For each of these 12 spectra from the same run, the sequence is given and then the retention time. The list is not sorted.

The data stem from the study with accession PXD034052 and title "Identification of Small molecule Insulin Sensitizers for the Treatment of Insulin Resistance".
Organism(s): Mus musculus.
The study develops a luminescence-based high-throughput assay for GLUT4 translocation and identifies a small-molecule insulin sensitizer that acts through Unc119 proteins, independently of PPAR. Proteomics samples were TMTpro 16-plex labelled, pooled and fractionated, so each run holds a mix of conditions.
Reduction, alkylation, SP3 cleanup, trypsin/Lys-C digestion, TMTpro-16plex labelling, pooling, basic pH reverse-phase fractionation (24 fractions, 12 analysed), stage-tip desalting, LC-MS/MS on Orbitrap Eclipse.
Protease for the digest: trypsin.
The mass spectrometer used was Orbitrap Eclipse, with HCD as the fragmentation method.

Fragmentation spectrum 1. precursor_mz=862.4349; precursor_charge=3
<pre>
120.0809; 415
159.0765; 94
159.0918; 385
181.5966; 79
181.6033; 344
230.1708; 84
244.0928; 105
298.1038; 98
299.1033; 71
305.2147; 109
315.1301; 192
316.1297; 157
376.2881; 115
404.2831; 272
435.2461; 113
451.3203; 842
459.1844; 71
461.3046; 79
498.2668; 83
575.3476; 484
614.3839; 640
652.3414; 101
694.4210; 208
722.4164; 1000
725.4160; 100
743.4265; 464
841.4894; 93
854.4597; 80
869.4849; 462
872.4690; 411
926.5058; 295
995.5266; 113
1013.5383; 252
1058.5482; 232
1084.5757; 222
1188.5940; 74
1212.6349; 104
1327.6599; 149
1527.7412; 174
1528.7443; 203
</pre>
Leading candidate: (+304.21)-VGNFFGSAQDAEWEEYK(+304.21), probability 0.99
Interpreted peaks:
120.0809  imm(F)
159.0765  internal SA
159.0918  imm(W)
244.0928  internal QD
305.2147  whole tag
315.1301  internal AQD
316.1297  internal EW
376.2881  a1
404.2831  b1
451.3203  y1
461.3046  b2
575.3476  b3
614.3839  y2
694.4210  a4
722.4164  b4
725.4160  y3-H2O
743.4265  y3
841.4894  a5
854.4597  y4-H2O
869.4849  b5
872.4690  y4
926.5058  b6
995.5266  b7-H2O
1013.5383  b7
1058.5482  y5
1084.5757  b8
1212.6349  b9
1327.6599  b10
1527.7412  b12
1528.7443  b12 13C
Eluted at 57.1 min

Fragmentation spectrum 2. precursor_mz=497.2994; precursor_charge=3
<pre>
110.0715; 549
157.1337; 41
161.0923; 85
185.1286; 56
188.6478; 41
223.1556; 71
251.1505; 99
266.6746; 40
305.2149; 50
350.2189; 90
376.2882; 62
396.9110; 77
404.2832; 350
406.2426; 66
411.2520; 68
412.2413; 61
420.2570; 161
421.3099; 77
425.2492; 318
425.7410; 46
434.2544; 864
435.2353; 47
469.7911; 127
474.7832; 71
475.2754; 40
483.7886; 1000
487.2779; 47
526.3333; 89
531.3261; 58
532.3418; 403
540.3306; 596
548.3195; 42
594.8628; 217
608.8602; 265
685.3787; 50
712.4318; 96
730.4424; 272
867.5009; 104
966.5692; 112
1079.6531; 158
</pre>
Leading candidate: (+304.21)-VQPTHVIHLAA, probability 0.99
Interpreted peaks:
110.0715  imm(H)
157.1337  internal LA-CO
161.0923  y2
185.1286  internal LA
223.1556  internal IH-CO
251.1505  internal IH
305.2149  whole tag
350.2189  internal HVI
376.2882  a1
404.2832  b1
425.2492  b5-H2O++
425.7410  b5-NH3++
434.2544  b5++
435.2353  internal PTHV
474.7832  b6-H2O++
475.2754  b6-NH3++
483.7886  b6++
487.2779  internal HVIH
531.3261  b7-H2O++
532.3418  b2
540.3306  b7++
548.3195  internal PTHVI
608.8602  b8++
685.3787  internal PTHVIH
712.4318  b4-H2O
730.4424  b4
867.5009  b5
966.5692  b6
1079.6531  b7
Eluted at 16.3 min

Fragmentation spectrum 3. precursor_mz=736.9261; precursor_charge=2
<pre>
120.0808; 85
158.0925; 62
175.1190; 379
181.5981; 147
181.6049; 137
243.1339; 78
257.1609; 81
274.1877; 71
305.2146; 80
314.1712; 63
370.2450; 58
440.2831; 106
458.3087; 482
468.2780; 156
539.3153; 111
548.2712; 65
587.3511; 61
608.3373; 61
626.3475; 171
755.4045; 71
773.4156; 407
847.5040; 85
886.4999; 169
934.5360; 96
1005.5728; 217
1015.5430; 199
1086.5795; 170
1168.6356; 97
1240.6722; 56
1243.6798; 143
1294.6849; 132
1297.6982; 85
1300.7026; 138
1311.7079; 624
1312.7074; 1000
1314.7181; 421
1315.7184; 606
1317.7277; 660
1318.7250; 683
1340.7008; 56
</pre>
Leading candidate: (+304.21)-YASFLEALVR, probability 0.99
Interpreted peaks:
120.0808  imm(F)
158.0925  y1-NH3
175.1190  y1
257.1609  y2-NH3
274.1877  y2
305.2146  whole tag
314.1712  internal LEA
370.2450  y3-NH3
440.2831  a1
458.3087  y4
468.2780  b1
539.3153  b2
587.3511  y5
608.3373  b3-H2O
626.3475  b3
755.4045  b4-H2O
773.4156  b4
847.5040  y7
886.4999  b5
934.5360  y8
1005.5728  y9
1015.5430  b6
1086.5795  b7
Eluted at 76.2 min

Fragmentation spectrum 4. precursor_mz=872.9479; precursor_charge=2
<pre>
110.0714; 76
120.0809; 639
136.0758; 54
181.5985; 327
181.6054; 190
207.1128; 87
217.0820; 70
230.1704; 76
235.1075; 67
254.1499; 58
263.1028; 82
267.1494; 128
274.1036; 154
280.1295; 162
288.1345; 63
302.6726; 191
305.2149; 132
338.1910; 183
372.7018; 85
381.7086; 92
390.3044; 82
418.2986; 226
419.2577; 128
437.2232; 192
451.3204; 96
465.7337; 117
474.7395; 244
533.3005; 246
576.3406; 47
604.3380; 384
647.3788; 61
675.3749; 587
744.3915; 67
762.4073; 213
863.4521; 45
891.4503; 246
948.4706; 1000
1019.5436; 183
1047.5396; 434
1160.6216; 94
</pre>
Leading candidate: (+304.21)-NNAASEGVLASFFN, probability 0.99
Interpreted peaks:
120.0809  imm(F)
207.1128  internal SF-CO
217.0820  internal SE
235.1075  internal SF
263.1028  y2-NH3
274.1036  internal SEG
280.1295  y2
305.2149  whole tag
419.2577  b1
533.3005  b2
576.3406  a3
604.3380  b3
647.3788  a4
675.3749  b4
744.3915  b5-H2O
762.4073  b5
863.4521  a6
891.4503  b6
948.4706  b7
1019.5436  a8
1047.5396  b8
1160.6216  b9
Eluted at 67.6 min

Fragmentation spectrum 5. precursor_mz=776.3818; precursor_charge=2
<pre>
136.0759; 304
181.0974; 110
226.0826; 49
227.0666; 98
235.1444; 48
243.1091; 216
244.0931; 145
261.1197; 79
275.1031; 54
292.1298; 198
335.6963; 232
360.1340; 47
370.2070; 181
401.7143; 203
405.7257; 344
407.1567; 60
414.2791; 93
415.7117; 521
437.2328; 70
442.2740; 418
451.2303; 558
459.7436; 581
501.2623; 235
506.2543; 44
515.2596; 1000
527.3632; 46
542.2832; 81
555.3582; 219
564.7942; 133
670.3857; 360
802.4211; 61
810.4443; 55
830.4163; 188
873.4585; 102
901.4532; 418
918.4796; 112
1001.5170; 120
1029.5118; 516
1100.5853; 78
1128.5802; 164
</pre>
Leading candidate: (+304.21)-HIDC(+57.02)AQVYQN, probability 0.99
Interpreted peaks:
136.0759  imm(Y)
243.1091  y2-H2O
244.0931  y2-NH3
261.1197  y2
292.1298  internal YQ
360.1340  internal C(+57.02)AQ
407.1567  y3-NH3
414.2791  a1
442.2740  b1
451.2303  b5++
506.2543  b6-H2O++
515.2596  b6++
527.3632  a2
555.3582  b2
564.7942  b7++
670.3857  b3
802.4211  a4
830.4163  b4
873.4585  a5
901.4532  b5
1001.5170  a6
1029.5118  b6
1100.5853  a7
1128.5802  b7
Eluted at 6.8 min

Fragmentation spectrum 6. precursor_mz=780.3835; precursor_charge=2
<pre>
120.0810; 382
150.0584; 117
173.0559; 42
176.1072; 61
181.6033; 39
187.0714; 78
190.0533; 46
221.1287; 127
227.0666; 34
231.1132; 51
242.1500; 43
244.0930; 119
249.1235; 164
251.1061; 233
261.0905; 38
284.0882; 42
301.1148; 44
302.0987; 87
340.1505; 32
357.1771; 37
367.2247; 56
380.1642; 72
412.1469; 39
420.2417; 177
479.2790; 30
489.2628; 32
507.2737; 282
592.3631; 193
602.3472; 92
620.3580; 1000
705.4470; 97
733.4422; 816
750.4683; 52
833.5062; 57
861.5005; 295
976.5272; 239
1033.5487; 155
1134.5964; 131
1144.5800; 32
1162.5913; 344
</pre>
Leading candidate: (+304.21)-DSLLQDGEFTM, probability 0.99
Interpreted peaks:
120.0810  imm(F)
150.0584  y1
173.0559  internal DG
187.0714  internal GE
221.1287  internal FT-CO
231.1132  internal FT-H2O
242.1500  internal LQ
244.0930  internal QD
249.1235  internal FT
251.1061  y2
284.0882  internal DGE-H2O
301.1148  internal QDG
302.0987  internal DGE
357.1771  internal LQD
380.1642  y3-H2O
420.2417  b1
479.2790  a2
489.2628  b2-H2O
507.2737  b2
592.3631  a3
602.3472  b3-H2O
620.3580  b3
705.4470  a4
733.4422  b4
833.5062  a5
861.5005  b5
976.5272  b6
1033.5487  b7
1134.5964  a8
1144.5800  b8-H2O
1162.5913  b8
Eluted at 54.1 min

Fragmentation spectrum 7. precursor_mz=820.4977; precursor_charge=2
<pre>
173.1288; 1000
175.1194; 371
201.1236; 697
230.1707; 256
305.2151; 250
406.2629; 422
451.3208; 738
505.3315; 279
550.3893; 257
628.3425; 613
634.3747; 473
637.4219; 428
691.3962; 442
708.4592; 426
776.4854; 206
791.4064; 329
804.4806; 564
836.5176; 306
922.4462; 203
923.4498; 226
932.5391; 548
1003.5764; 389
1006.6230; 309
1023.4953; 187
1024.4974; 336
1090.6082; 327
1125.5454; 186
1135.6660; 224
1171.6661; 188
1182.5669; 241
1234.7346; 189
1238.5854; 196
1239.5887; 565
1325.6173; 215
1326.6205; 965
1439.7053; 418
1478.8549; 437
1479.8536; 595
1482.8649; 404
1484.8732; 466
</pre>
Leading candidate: (+304.21)-TVEGIQASVK(+304.21), probability 0.99
Interpreted peaks:
305.2151  whole tag
406.2629  b1
451.3208  y1
505.3315  b2
550.3893  y2
634.3747  b3
637.4219  y3
691.3962  b4
708.4592  y4
776.4854  a5
804.4806  b5
836.5176  y5
932.5391  b6
1003.5764  b7
1006.6230  y7
1090.6082  b8
1135.6660  y8
1171.6661  b9-H2O
1234.7346  y9
Eluted at 18.7 min

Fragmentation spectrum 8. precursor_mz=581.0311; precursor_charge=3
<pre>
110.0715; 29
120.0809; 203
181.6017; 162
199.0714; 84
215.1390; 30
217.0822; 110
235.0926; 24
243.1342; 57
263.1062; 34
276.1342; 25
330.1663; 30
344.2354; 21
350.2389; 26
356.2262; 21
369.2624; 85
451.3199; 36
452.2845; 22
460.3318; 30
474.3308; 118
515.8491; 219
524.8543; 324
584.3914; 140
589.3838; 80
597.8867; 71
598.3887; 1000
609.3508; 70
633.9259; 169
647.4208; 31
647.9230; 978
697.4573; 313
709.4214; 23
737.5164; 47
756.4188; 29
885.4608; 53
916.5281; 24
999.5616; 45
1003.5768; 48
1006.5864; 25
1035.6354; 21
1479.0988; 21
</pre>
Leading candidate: (+304.21)-K(+304.21)PITFVVLES, probability 0.99
Interpreted peaks:
120.0809  imm(F)
215.1390  internal IT
217.0822  y2-H2O
235.0926  y2
243.1342  internal LE
330.1663  y3-H2O
369.2624  b1++
474.3308  b3++
515.8491  b4-H2O++
524.8543  b4++
589.3838  b5-H2O++
598.3887  b5++
647.9230  b6++
697.4573  b7++
737.5164  b1
Eluted at 56.6 min

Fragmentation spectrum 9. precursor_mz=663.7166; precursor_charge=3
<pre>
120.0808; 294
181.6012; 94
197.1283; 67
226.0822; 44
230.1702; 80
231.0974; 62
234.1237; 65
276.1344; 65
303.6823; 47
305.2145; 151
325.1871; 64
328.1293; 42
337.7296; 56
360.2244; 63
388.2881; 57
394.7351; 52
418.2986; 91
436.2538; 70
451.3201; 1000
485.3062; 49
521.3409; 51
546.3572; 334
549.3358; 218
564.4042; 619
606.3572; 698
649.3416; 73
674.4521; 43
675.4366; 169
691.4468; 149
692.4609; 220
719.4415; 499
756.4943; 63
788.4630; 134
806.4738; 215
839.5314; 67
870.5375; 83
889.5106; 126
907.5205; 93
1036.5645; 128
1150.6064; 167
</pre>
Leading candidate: (+304.21)-PFGLSTENFQIK(+304.21), probability 0.99
Interpreted peaks:
120.0808  imm(F)
231.0974  internal TE
276.1344  internal FQ
305.2145  whole tag
451.3201  y1
521.3409  a2
549.3358  b2
564.4042  y2
606.3572  b3
674.4521  y3-H2O
675.4366  y3-NH3
691.4468  a4
692.4609  y3
719.4415  b4
788.4630  b5-H2O
806.4738  b5
839.5314  y4
889.5106  b6-H2O
907.5205  b6
1036.5645  b7
1150.6064  b8
Eluted at 56.8 min

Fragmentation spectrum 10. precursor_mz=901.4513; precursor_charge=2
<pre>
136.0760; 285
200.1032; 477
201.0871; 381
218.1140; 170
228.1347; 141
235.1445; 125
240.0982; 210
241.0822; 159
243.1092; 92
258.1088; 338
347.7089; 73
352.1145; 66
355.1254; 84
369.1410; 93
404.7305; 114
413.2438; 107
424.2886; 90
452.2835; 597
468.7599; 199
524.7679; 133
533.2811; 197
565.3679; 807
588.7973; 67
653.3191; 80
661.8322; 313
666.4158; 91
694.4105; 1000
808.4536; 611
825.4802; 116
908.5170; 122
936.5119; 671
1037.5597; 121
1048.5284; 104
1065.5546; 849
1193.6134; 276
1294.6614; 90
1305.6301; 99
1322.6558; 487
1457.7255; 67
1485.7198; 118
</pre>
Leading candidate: (+304.21)-FLENQEQEYVQA, probability 0.99
Interpreted peaks:
136.0760  imm(Y)
200.1032  y2-H2O
201.0871  y2-NH3
218.1140  y2
228.1347  internal VQ
240.0982  internal QE-H2O
243.1092  internal NQ
258.1088  internal QE
424.2886  a1
452.2835  b1
565.3679  b2
666.4158  a3
694.4105  b3
808.4536  b4
908.5170  a5
936.5119  b5
1037.5597  a6
1048.5284  b6-NH3
1065.5546  b6
1193.6134  b7
1294.6614  a8
1305.6301  b8-NH3
1322.6558  b8
1457.7255  a9
1485.7198  b9
Eluted at 35.7 min

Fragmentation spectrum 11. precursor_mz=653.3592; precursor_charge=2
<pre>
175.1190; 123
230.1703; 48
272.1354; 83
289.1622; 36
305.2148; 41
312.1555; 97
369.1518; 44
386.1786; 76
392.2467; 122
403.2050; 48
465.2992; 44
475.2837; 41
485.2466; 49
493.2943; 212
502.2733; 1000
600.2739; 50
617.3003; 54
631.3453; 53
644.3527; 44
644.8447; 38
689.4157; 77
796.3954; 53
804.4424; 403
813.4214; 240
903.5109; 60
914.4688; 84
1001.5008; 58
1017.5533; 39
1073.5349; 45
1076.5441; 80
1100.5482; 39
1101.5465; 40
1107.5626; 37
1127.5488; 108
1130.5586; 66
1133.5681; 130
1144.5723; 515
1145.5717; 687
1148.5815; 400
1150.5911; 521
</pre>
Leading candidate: (+304.21)-STPVDVNNR, probability 0.99
Interpreted peaks:
175.1190  y1
272.1354  y2-NH3
289.1622  y2
305.2148  whole tag
312.1555  internal PVD
386.1786  y3-NH3
392.2467  b1
403.2050  y3
465.2992  a2
475.2837  b2-H2O
485.2466  y4-NH3
493.2943  b2
502.2733  y4
600.2739  y5-NH3
617.3003  y5
644.3527  parent-H2O++
644.8447  parent-NH3++
689.4157  b4
796.3954  y7-NH3
804.4424  b5
813.4214  y7
903.5109  b6
914.4688  y8
1017.5533  b7
Eluted at 5.6 min

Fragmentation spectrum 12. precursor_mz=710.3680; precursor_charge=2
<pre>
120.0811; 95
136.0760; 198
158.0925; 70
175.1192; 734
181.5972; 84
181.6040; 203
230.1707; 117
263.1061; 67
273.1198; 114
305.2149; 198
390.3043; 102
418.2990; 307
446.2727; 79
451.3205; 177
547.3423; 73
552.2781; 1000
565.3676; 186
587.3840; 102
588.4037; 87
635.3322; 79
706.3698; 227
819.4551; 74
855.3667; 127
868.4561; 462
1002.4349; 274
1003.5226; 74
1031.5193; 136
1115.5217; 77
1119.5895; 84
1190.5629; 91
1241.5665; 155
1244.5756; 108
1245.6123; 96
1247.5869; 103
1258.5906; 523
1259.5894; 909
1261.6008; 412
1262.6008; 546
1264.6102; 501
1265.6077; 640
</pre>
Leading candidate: (+304.21)-LFMGDYVDR, probability 0.99
Interpreted peaks:
120.0811  imm(F)
136.0760  imm(Y)
158.0925  y1-NH3
175.1192  y1
273.1198  y2-NH3
305.2149  whole tag
390.3043  a1
418.2990  b1
552.2781  y4
565.3676  b2
855.3667  y7
868.4561  b5
1002.4349  y8
1003.5226  a6
1031.5193  b6
1245.6123  b8
Eluted at 37.4 min